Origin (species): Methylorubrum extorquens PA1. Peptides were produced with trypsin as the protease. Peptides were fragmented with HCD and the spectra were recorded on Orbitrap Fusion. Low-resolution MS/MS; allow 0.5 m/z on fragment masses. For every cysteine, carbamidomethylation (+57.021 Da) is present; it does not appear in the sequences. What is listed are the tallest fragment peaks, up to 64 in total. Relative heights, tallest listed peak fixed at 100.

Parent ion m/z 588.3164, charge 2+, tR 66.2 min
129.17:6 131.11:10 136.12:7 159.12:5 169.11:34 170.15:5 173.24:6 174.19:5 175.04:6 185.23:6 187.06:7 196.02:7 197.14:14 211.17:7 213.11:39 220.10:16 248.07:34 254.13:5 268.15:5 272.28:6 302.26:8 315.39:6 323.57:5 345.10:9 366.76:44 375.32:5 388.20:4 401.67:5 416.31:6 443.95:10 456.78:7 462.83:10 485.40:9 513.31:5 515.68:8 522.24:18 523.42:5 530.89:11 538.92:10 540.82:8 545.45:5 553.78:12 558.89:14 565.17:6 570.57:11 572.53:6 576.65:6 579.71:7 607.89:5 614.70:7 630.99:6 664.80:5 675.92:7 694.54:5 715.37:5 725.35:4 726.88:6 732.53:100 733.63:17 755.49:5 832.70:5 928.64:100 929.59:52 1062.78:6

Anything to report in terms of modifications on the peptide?
Nope.

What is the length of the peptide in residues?
A total of 10 residues.

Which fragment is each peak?
175.04 [y1], 220.10 [a2], 248.07 [b2], 345.10 [b3], 366.76 [y6^2+], 375.32 [y3], 443.95 [b4], 522.24 [y4], 523.42 [y4 iso1], 715.37 [y6-17], 732.53 [y6], 733.63 [y6 iso1], 928.64 [y8], 929.59 [y8 iso1]

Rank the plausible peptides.
SCPVPLFLSR
Posterior probability: 99%
Lower-ranked matches: none in contention